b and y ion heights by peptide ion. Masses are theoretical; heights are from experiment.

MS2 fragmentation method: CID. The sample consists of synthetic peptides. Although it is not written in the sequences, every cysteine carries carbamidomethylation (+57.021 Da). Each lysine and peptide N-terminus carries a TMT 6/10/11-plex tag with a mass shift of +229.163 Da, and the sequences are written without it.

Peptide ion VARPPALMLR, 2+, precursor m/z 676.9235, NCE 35
<peaks>
288.2030 / 0.036 "y2"
302.1860 / 0.012 "y5^2"
329.2386 / 0.167 "b1"
399.2387 / 0.024 "y7^2"
400.2757 / 0.107 "b2"
411.2634 / 0.036 "b6^2"
419.2435 / 0.024 "y3"
467.8054 / 0.060 "b7^2"
477.2893 / 0.012 "y8^2"
512.8079 / 0.036 "y9^2"
532.3276 / 0.048 "y4"
533.3257 / 0.238 "b8^2"
556.3768 / 0.369 "b3"
589.8677 / 0.369 "b9^2"
653.4296 / 0.060 "b4"
700.4174 / 0.036 "y6"
750.4824 / 0.667 "b5"
797.4702 / 1.000 "y7"
821.5195 / 0.036 "b6"
934.6036 / 0.071 "b7"
953.5713 / 0.024 "y8"
1024.6084 / 0.036 "y9"
1065.6440 / 0.095 "b8"
1178.7281 / 0.488 "b9"
</peaks>

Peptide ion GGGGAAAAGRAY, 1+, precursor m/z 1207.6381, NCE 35
<peaks>
344.2131 / 0.020 "b2"
401.2346 / 0.080 "b3"
458.2561 / 0.210 "b4"
466.2408 / 0.030 "y4"
529.2932 / 0.520 "b5"
537.2780 / 0.060 "y5"
600.3303 / 0.770 "b6"
608.3151 / 0.060 "y6"
671.3674 / 1.000 "b7"
679.3522 / 0.080 "y7"
742.4045 / 0.770 "b8"
750.3893 / 0.060 "y8"
799.4260 / 0.320 "b9"
807.4108 / 0.080 "y9"
864.4323 / 0.080 "y10"
921.4537 / 0.120 "y11"
955.5271 / 0.980 "b10"
1026.5642 / 0.380 "b11"
</peaks>

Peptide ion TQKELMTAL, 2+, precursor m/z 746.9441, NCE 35
<peaks>
331.2179 / 0.030 "b1"
459.2765 / 0.080 "b2"
473.2921 / 0.240 "b4^2"
529.8342 / 0.470 "b5^2"
581.8388 / 0.130 "y8^2"
595.3544 / 0.770 "b6^2"
645.8782 / 1.000 "b7^2"
681.3968 / 0.750 "b8^2"
816.5344 / 0.020 "b3"
945.5770 / 0.040 "b4"
1034.6117 / 0.040 "y7"
1058.6610 / 0.040 "b5"
1162.6703 / 0.030 "y8"
1189.7015 / 0.050 "b6"
</peaks>

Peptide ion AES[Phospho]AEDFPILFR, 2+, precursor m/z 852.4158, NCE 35
<peaks>
301.2073 / 0.040 "b1"
322.1874 / 0.030 "y2"
396.7420 / 0.020 "y6^2"
430.2499 / 0.070 "b2"
435.2714 / 0.050 "y3"
548.3555 / 0.020 "y4"
554.2953 / 0.020 "y9^2"
597.2483 / 0.020 "b3"
637.7945 / 0.060 "y10^2"
645.4083 / 0.200 "y5"
668.2854 / 0.380 "b4"
702.3158 / 0.040 "y11^2"
792.4767 / 1.000 "y6"
797.3280 / 0.120 "b5"
907.5036 / 0.120 "y7"
912.3549 / 0.420 "b6"
1036.5463 / 0.060 "y8"
1059.4233 / 0.100 "b7"
1107.5834 / 0.190 "y9"
1156.4761 / 0.030 "b8"
1269.5602 / 0.040 "b9"
1274.5817 / 0.040 "y10"
1382.6443 / 0.030 "b10"
1529.7126 / 0.040 "b11"
</peaks>

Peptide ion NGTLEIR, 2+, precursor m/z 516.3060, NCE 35
<peaks>
175.1190 / 0.100 "y1"
288.2030 / 0.840 "y2"
344.2131 / 0.030 "b1"
401.2346 / 0.020 "b2"
502.2823 / 0.070 "b3"
615.3663 / 0.100 "b4"
631.3774 / 0.010 "y5"
688.3988 / 0.040 "y6"
744.4089 / 1.000 "b5"
857.4930 / 0.090 "b6"
</peaks>

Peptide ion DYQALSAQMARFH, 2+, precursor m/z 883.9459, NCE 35
<peaks>
345.1971 / 0.375 "b1"
508.2605 / 0.188 "b2"
530.2834 / 0.062 "y4"
636.3190 / 0.438 "b3"
661.3239 / 0.125 "y5"
707.3562 / 0.500 "b4"
711.8510 / 0.062 "y12^2"
732.8770 / 1.000 "b11^2"
789.3824 / 0.188 "y6"
806.4112 / 0.875 "b12^2"
820.4402 / 0.688 "b5"
860.4196 / 0.375 "y7"
907.4723 / 0.188 "b6"
947.4516 / 0.562 "y8"
978.5094 / 0.125 "b7"
1060.5356 / 0.312 "y9"
1106.5680 / 0.250 "b8"
1131.5728 / 0.438 "y10"
1237.6084 / 0.125 "b9"
1259.6313 / 0.250 "y11"
1308.6455 / 0.125 "b10"
1422.6947 / 0.438 "y12"
1611.8151 / 0.188 "b12"
</peaks>

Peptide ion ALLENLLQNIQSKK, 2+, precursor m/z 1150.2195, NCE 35
<peaks>
376.2757 / 0.180 "y1"
414.2914 / 0.310 "b2"
527.3754 / 0.340 "b3"
652.4086 / 0.050 "y7^2"
656.4180 / 0.540 "b4"
708.9506 / 0.030 "y8^2"
733.5336 / 0.280 "y2"
765.4926 / 0.090 "y9^2"
770.4610 / 0.880 "b5"
820.5657 / 0.630 "y3"
822.5141 / 0.250 "y10^2"
883.5450 / 1.000 "b6"
887.0353 / 0.110 "y11^2"
943.5774 / 0.140 "y12^2"
948.6243 / 0.730 "y4"
962.5852 / 0.230 "b13^2"
996.6291 / 0.890 "b7"
1000.1194 / 0.320 "y13^2"
1061.7083 / 0.420 "y5"
1124.6876 / 0.590 "b8"
1175.7512 / 0.830 "y6"
1238.7306 / 0.430 "b9"
1303.8098 / 0.780 "y7"
1351.8147 / 0.390 "b10"
1416.8939 / 0.760 "y8"
1479.8733 / 0.250 "b11"
1529.9779 / 0.200 "y9"
1566.9053 / 0.070 "b12"
1644.0209 / 0.360 "y10"
1773.0635 / 0.200 "y11"
1886.1475 / 0.140 "y12"
1924.1632 / 0.120 "b13"
1999.2316 / 0.070 "y13"
</peaks>

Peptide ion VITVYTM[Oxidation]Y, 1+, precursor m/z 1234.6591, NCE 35
<peaks>
430.1642 / 0.020 "y3"
442.3227 / 0.210 "b2"
543.3704 / 0.370 "b3"
593.2276 / 0.020 "y4"
642.4388 / 0.800 "b4"
692.2960 / 0.010 "y5"
793.3437 / 0.020 "y6"
805.5021 / 1.000 "b5"
906.4277 / 0.860 "y7"
1053.5852 / 0.480 "b7"
</peaks>

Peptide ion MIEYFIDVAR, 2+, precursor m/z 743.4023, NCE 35
<peaks>
246.1561 / 0.010 "y2"
345.2245 / 0.550 "y3"
360.7056 / 0.020 "y6^2"
361.2107 / 0.220 "b1"
460.2514 / 0.050 "y4"
474.2948 / 0.160 "b2"
563.3006 / 0.010 "y9^2"
573.3355 / 0.040 "y5"
603.3373 / 0.410 "b3"
720.4039 / 0.160 "y6"
766.4007 / 0.280 "b4"
883.4672 / 0.320 "y7"
913.4691 / 0.330 "b5"
1012.5098 / 0.250 "y8"
1026.5531 / 0.200 "b6"
1125.5939 / 0.330 "y9"
1141.5801 / 1.000 "b7"
1240.6486 / 0.110 "b8"
1311.6857 / 0.100 "b9"
</peaks>

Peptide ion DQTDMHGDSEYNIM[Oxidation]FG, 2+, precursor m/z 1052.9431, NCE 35
<peaks>
345.1971 / 0.053 "b1"
370.1431 / 0.035 "y3"
473.2557 / 0.018 "b2"
483.2272 / 0.035 "y4"
565.2427 / 0.053 "b8^2"
574.3034 / 0.018 "b3"
597.2701 / 0.018 "y5"
608.7587 / 0.035 "b9^2"
673.2800 / 0.105 "b10^2"
689.3303 / 0.386 "b4"
708.7816 / 0.035 "y12^2"
754.8117 / 0.140 "b11^2"
760.3334 / 0.053 "y6"
766.2950 / 0.035 "y13^2"
811.8331 / 0.526 "b12^2"
816.8189 / 0.035 "y14^2"
820.3708 / 0.175 "b5"
868.3752 / 0.544 "b13^2"
880.8481 / 0.737 "y15^2"
889.3760 / 0.228 "y7"
941.8929 / 1.000 "b14^2"
957.4297 / 0.421 "b6"
976.4081 / 0.070 "y8"
1014.4512 / 0.175 "b7"
1015.4271 / 0.544 "b15^2"
1091.4351 / 0.018 "y9"
1129.4781 / 0.246 "b8"
1148.4564 / 0.035 "y10"
1216.5101 / 0.053 "b9"
1285.5154 / 0.053 "y11"
1345.5527 / 0.140 "b10"
1416.5559 / 0.088 "y12"
1508.6161 / 0.123 "b11"
1622.6591 / 0.070 "b12"
1735.7430 / 0.070 "b13"
1760.6891 / 0.035 "y15"
</peaks>